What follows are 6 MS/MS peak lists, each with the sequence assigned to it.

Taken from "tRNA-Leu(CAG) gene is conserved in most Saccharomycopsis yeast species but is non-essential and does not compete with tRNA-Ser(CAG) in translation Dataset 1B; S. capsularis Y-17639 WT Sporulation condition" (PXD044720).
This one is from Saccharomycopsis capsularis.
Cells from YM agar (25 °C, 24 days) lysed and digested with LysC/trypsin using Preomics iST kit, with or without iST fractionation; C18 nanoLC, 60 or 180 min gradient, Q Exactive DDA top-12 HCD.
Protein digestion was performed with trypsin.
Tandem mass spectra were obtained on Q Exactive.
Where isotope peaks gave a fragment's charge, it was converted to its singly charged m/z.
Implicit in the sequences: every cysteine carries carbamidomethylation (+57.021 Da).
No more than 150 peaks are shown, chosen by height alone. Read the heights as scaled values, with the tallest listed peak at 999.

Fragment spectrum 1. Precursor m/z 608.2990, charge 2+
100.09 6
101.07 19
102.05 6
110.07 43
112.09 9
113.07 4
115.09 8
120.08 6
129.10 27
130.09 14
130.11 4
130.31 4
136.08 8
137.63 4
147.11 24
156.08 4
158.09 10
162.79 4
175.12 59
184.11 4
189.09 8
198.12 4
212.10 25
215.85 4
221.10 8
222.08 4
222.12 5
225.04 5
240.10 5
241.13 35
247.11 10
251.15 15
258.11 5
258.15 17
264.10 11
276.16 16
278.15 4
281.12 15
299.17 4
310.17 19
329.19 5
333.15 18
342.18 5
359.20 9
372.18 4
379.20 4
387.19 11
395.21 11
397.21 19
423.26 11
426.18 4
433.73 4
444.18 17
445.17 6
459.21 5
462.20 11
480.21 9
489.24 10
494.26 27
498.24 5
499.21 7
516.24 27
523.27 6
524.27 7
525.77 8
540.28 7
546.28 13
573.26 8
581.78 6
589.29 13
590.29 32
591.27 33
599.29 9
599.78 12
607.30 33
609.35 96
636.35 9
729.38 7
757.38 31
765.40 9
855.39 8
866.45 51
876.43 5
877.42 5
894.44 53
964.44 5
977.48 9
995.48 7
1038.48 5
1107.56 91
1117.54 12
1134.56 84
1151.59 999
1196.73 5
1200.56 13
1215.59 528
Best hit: TREEIQHM[Oxidation]R
Reliability: fairly high
Other possibilities: -
Share of listed intensity explained: 34%
Fragment ions: Imm-Q = 101.07; Imm-E = 102.05; Imm-H = 110.07; Imm-R-17 = 112.09; y1-17 = 158.09; y1 = 175.12; b2-17 = 241.13; b2 = 258.15; a3 = 359.20; b3 = 387.19; y3-64 = 395.21; y3 = 459.21; b4-17 = 499.21; b4 = 516.24; y4-64 = 523.27; prec-18(2+) = 599.29; prec-17(2+) = 599.78; y5-64 = 636.35; a6 = 729.38; b6 = 757.38; y6-64 = 765.40; a7 = 866.45; b7-18 = 876.43; b7-17 = 877.42; b7 = 894.44; b8-64 = 977.48; prec = 1215.59

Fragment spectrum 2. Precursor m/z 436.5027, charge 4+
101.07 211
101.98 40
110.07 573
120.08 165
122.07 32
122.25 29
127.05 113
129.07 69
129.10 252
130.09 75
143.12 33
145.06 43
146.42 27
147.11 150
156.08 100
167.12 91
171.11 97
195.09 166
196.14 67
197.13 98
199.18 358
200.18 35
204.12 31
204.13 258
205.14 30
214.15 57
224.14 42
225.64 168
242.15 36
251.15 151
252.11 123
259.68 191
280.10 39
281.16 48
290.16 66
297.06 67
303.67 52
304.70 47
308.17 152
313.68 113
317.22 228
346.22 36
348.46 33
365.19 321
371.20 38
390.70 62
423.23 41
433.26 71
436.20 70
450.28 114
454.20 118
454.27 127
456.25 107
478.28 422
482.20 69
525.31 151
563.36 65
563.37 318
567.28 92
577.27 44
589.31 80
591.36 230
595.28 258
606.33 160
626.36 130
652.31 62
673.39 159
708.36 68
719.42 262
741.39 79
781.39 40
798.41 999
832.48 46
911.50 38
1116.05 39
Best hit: FHLSVVDIISQIMIK
Reliability: fairly high
Other possibilities: -
Share of listed intensity explained: 32%
Fragment ions: Imm-Q = 101.07; Imm-H = 110.07; Imm-F = 120.08; y1-18 = 129.10; y1-17 = 130.09; y1 = 147.11; b7-18(2+) = 390.70; b8(2+) = 456.25; y12(2+) = 673.39; y6 = 719.42; b7 = 798.41; y7 = 832.48; b8 = 911.50

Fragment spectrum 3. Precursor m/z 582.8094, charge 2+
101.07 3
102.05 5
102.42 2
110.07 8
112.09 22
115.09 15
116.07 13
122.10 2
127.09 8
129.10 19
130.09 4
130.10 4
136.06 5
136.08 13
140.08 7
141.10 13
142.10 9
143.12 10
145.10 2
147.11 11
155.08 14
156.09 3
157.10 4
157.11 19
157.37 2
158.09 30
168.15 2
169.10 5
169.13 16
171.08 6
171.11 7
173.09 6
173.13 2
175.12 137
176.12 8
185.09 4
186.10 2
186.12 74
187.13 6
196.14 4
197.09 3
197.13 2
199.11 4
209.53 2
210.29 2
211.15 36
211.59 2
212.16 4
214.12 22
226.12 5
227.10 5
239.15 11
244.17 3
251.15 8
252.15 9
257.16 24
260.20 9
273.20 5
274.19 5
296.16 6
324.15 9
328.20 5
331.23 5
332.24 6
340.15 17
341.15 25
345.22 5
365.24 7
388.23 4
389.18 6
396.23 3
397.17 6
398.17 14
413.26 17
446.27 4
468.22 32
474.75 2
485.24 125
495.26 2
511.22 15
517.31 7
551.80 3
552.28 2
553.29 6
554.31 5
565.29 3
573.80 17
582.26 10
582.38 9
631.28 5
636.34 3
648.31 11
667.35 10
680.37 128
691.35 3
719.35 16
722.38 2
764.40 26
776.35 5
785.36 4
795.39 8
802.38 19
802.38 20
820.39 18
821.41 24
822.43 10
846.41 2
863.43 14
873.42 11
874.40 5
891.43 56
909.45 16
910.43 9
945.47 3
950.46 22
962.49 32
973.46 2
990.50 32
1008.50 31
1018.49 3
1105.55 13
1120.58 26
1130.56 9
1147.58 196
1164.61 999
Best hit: RVNDYATAVR
Reliability: high
Other possibilities: -
Share of listed intensity explained: 65%
Fragment ions: Imm-R-17 = 112.09; Imm-Y = 136.08; y1-18 = 157.11; y1-17 = 158.09; y1 = 175.12; y1 M+1 = 176.12; b2-17 = 239.15; y2-17 = 257.16; y2 = 274.19; y3-17 = 328.20; y3 = 345.22; y4 = 446.27; b4-17 = 468.22; b4 = 485.24; y5 = 517.31; prec-18(2+) = 573.80; b5-17 = 631.28; b5 = 648.31; y6 = 680.37; a6 = 691.35; b6 = 719.35; y7 = 795.39; b7-18 = 802.38; b7 = 820.39; a8 = 863.43; b8-18 = 873.42; b8-17 = 874.40; b8 = 891.43; y8 = 909.45; a9 = 962.49; b9 = 990.50; y9 = 1008.50; prec = 1164.61

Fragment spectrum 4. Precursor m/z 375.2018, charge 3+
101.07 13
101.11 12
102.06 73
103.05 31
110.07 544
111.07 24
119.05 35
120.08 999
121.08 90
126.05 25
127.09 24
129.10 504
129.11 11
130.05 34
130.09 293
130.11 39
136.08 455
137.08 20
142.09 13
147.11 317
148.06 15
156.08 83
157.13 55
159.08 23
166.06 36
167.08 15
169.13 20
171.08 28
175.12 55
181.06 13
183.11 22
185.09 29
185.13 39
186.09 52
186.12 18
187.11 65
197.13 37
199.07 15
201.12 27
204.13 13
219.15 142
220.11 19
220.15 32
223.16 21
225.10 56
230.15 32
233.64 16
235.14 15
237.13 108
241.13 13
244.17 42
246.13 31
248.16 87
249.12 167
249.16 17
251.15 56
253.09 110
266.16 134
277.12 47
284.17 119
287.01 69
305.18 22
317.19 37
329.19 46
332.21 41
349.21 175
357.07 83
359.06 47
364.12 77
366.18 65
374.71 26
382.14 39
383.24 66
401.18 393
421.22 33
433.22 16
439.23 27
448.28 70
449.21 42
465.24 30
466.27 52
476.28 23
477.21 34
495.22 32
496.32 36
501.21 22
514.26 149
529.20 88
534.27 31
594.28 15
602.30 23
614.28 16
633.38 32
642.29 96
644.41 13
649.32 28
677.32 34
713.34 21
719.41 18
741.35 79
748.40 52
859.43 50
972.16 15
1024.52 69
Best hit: VFEDHIVHK
Reliability: high
Other possibilities: -
Share of listed intensity explained: 51%
Fragment ions: Imm-K = 101.11; Imm-E = 102.06; Imm-H = 110.07; Imm-H M+1 = 111.07; Imm-F = 120.08; Imm-F M+1 = 121.08; y1-18 = 129.10; y1-17 = 130.09; y1 = 147.11; a2 = 219.15; a2 M+1 = 220.15; y2-18 = 266.16; y2 = 284.17; y5(2+) = 317.19; int. EDH-18 = 364.12; int. DHI = 366.18; int. EDH = 382.14; y3 = 383.24; y7(2+) = 439.23; int. DHIV = 465.24; int. EDHI = 495.22; y4 = 496.32; int. FEDH = 529.20; y5 = 633.38; b6 = 741.35; y6 = 748.40; y7-18 = 859.43; y8 = 1024.52

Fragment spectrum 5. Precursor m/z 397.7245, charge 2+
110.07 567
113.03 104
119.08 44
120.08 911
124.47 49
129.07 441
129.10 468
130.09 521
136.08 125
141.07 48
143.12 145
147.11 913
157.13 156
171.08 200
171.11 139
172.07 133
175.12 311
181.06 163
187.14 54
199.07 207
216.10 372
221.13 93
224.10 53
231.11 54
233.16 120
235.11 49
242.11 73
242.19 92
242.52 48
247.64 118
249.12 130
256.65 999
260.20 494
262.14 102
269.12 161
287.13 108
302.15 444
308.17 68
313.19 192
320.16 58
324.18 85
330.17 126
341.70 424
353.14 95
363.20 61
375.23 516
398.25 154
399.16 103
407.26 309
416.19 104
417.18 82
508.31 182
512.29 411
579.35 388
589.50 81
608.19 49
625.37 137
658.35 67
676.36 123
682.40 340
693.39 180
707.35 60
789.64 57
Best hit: TNATFLK
Reliability: high
Other possibilities: -
Share of listed intensity explained: 40%
Fragment ions: Imm-F = 120.08; y1-18 = 129.10; y1-17 = 130.09; y1 = 147.11; b2-17 = 199.07; b2 = 216.10; y2-18 = 242.19; y2 = 260.20; b3-18 = 269.12; b3 = 287.13; y3 = 407.26; y4 = 508.31; y5 = 579.35; y6-17 = 676.36; y6 = 693.39

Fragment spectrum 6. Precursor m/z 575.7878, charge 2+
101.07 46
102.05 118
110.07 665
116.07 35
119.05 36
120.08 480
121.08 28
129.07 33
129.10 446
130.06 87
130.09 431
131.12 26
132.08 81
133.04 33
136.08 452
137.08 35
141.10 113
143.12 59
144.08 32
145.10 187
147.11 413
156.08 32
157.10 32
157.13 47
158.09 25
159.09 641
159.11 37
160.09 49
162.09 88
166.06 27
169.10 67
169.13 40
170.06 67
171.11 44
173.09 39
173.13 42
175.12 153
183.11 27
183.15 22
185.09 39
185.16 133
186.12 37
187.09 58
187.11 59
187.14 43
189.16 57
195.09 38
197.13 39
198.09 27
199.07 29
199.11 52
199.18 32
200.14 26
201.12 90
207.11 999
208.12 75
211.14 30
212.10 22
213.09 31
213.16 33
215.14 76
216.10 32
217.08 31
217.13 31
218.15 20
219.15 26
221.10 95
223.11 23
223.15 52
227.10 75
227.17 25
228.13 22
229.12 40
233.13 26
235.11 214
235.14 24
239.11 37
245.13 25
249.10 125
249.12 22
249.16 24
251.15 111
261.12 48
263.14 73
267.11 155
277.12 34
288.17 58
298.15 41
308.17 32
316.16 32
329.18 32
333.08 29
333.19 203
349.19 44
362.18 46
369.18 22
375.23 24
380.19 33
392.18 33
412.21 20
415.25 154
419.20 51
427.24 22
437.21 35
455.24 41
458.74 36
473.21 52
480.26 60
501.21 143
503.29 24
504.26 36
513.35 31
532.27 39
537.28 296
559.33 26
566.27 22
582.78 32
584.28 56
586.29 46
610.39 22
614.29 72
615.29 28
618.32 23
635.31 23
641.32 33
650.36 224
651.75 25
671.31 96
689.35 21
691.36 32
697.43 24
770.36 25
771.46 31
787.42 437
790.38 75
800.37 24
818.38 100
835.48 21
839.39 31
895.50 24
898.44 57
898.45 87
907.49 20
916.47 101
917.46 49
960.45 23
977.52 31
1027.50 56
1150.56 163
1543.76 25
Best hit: SFEHLGFWK
Reliability: high
Other possibilities: -
Share of listed intensity explained: 61%
Fragment ions: Imm-E = 102.05; Imm-H = 110.07; Imm-F = 120.08; Imm-F M+1 = 121.08; y1-18 = 129.10; y1-17 = 130.09; int. LG-28 = 143.12; y1 = 147.11; Imm-W = 159.09; Imm-W M+1 = 160.09; int. LG = 171.11; a2 = 207.11; a2 M+1 = 208.12; int. HL-28 = 223.15; b2 = 235.11; int. EH-28 = 239.11; int. EH-18 = 249.10; int. FE-28 = 249.12; int. HL = 251.15; int. EH = 267.11; int. FE = 277.12; int. HLG = 308.17; y2-17 = 316.16; y2 = 333.19; int. EHL = 380.19; int. EHLG = 437.21; int. HLGF = 455.24; y7(2+) = 458.74; a4 = 473.21; y3 = 480.26; b4 = 501.21; int. LGFW = 504.26; y8(2+) = 532.27; y4 = 537.28; a5 = 586.29; b5 = 614.29; y5 = 650.36; b6 = 671.31; y6 = 787.42; a7 = 790.38; b7-18 = 800.37; b7 = 818.38; y7-18 = 898.45; y7 = 916.47; prec = 1150.56